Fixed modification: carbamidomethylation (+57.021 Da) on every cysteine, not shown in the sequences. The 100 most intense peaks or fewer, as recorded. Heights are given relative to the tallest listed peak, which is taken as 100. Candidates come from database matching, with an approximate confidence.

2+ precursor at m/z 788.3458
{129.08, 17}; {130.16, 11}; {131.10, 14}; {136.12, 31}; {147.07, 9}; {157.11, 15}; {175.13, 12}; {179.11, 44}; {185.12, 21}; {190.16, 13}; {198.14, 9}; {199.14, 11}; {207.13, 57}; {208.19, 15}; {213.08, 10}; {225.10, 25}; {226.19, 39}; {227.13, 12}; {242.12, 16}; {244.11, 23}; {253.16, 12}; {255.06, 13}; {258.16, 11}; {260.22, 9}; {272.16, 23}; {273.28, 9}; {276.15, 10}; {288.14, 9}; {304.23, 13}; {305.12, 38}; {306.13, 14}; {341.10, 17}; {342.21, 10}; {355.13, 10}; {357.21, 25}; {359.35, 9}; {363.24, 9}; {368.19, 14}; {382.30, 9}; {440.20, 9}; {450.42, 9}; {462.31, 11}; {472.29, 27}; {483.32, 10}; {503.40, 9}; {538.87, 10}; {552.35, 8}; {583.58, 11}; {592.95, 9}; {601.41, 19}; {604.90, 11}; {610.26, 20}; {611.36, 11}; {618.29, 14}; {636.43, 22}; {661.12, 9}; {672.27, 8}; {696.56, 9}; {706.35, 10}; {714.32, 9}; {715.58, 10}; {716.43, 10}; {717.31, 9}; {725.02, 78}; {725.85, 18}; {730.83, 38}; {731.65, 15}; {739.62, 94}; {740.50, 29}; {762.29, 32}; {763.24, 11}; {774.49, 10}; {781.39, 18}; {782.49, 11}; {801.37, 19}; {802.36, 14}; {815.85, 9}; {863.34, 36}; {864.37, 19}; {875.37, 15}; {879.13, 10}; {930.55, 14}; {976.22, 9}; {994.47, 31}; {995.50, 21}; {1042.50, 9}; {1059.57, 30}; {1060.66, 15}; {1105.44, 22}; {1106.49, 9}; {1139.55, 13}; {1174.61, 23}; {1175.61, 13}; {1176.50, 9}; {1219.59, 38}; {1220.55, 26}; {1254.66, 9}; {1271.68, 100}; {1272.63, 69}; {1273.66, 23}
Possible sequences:
#1 S[+79.9663]HPDEESLESLPR (prob. 99%)
Modified residues: phosphorylation on S1
Molecular formula: C62H99N18O28P
Monoisotopic mass: 1574.6614 Da
Share of listed intensity explained: 34%
Protein: Probable serine/threonine-protein kinase KKQ8 (KKQ8, P36004)
Location: 232-244
Organism: Saccharomyces cerevisiae
Measured neutral mass: 1574.677 Da
Residues whose order the peaks leave open: S1-H2, S10-L11
Explained peaks: [(157.11, "y1-H2O"), (175.13, "y1"), (207.13, "b2-H3PO4"), (272.16, "y2"), (304.23, "b3-H3PO4"), (305.12, "b2"), (472.29, "y4"), (601.41, "y5"), (618.29, "a5"), (636.43, "y11²⁺"), (714.32, "y6"), (739.62, "precursor-H3PO4²⁺"), (801.37, "y7"), (930.55, "y8"), (1042.50, "y9-NH3"), (1059.57, "y9"), (1060.66, "y9 isotope"), (1174.61, "y10"), (1175.61, "y10 isotope"), (1254.66, "y11-NH3"), (1271.68, "y11"), (1272.63, "y11 isotope")]

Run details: Source organism: Saccharomyces cerevisiae. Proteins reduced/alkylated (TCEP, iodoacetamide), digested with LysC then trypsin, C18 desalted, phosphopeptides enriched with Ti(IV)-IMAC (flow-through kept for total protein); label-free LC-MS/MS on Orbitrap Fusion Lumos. Proteolysis was carried out with trypsin. Mass spectrometer: Orbitrap Fusion Lumos. Fragments were measured at unit resolution, so match them within 0.5 m/z.